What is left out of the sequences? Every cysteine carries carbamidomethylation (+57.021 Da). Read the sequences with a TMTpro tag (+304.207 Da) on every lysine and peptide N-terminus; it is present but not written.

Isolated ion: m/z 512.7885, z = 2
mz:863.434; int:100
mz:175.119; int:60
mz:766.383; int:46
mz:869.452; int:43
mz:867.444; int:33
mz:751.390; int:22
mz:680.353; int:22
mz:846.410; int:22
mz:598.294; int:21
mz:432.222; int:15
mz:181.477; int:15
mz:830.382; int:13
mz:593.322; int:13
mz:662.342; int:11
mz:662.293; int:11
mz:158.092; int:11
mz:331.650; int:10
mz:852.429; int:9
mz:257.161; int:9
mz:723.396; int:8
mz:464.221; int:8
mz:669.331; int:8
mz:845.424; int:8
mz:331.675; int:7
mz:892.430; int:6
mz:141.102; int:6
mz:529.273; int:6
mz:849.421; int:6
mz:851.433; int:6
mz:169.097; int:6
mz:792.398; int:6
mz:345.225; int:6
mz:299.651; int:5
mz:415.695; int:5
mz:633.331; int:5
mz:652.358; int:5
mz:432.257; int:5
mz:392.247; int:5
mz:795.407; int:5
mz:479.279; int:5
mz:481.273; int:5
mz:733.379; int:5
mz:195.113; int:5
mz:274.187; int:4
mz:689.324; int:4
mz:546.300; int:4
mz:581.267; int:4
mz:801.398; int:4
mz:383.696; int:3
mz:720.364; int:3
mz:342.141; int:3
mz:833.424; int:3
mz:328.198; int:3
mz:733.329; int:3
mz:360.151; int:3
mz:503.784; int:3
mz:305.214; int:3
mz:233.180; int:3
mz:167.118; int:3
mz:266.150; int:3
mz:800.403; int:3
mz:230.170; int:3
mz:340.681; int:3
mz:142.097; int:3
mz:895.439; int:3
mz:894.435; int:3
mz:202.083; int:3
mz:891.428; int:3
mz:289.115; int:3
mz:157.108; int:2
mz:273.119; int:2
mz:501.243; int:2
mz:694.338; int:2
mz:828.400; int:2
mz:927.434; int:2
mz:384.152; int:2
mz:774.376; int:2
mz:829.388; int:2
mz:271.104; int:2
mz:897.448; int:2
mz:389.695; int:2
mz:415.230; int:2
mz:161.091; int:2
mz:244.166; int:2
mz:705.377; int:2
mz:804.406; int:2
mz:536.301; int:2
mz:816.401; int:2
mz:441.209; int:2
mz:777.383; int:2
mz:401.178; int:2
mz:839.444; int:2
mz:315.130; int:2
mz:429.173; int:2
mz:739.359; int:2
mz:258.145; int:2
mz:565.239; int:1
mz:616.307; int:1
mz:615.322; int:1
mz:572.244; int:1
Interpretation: SSNSAVR
Probability correct: 99%
Molecular formula: C35[13C]7H74N12[15N]2O15
Calculated monoisotopic mass: 1023.5634 Da
Cleavages seen: 6 of 6
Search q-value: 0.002
Neutral mass: 1023.562 Da
Assigned peaks:
157.11,y1-H2O
158.09,y1-NH3
175.12,y1
257.16,y2-NH3
258.15,internal SAV
271.10,internal SNS-H2O
273.12,internal NSA
274.19,y2
289.12,internal SNS
305.21,intact tag
328.20,y3-NH3
345.23,y3
360.15,internal SNSA
392.25,b1
415.23,y4-NH3
432.26,y4
479.28,b2
503.78,precursor-H2O²⁺
529.27,y5-NH3
546.30,y5
593.32,b3
615.32,y6-H2O
616.31,y6-NH3
633.33,y6
652.36,a4
662.34,b4-H2O
680.35,b4
723.40,a5
733.38,b5-H2O
751.39,b5

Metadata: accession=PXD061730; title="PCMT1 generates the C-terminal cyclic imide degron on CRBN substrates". Organisms in this study: Homo sapiens and Mus musculus. Recorded for this sample: run type: fraction series; material: hippocampus; tmt channels: wild type and Crbn knockout mice (4 each); fraction: 14. Proteins were cut into peptides with trypsin. Acquisition: HCD on Orbitrap Eclipse.